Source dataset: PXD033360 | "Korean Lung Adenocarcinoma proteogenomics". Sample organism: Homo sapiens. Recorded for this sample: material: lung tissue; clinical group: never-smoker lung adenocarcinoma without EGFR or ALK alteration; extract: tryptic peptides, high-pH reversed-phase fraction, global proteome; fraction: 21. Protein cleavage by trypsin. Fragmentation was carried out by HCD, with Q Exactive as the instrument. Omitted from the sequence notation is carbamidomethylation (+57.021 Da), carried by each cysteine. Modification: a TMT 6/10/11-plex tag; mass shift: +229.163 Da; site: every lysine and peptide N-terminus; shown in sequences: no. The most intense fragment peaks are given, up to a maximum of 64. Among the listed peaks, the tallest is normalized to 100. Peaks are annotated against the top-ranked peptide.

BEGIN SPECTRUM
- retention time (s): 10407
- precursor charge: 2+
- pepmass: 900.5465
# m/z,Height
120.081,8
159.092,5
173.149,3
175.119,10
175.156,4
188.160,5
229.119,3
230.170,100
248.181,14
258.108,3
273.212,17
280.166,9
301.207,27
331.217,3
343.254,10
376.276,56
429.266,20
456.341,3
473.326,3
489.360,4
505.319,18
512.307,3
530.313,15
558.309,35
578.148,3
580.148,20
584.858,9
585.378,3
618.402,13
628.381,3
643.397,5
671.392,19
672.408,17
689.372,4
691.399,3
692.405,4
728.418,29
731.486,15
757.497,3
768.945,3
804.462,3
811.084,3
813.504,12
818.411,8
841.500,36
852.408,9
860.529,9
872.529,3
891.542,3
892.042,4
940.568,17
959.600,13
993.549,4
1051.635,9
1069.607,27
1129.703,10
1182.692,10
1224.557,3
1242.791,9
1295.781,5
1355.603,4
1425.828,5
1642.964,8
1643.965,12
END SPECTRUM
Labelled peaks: 376.276 -> y1, 505.319 -> y2, 618.402 -> y3, 731.486 -> y4, 860.529 -> y5, 959.600 -> y6, 1129.703 -> y8, 1242.791 -> y9, 301.207 -> b1, 429.266 -> b2, 558.309 -> b3, 671.392 -> b4, 728.418 -> b5, 841.500 -> b6, 940.568 -> b7, 1069.607 -> b8, 1182.692 -> b9, 1295.781 -> b10, 273.212 -> a1, 530.313 -> a3, 643.397 -> a4, 813.504 -> a6, 891.542 -> precursor-H2O^2, 892.042 -> precursor-NH3^2, 229.119 -> internal-VE, 258.108 -> internal-QE, 230.170 -> whole tag
Peptide: AQELGLVELLEK, 0.99
Mods: only the fixed ones
Theoretical neutral mass: 1799.0810 Da
Precursor error: -1.4 ppm
Intensity explained: 70%
Source protein: Ras GTPase-activating-like protein IQGAP3 (IQGAP3, Q86VI3)
Observed mass: 1799.078 Da
Residues whose order the peaks leave open: none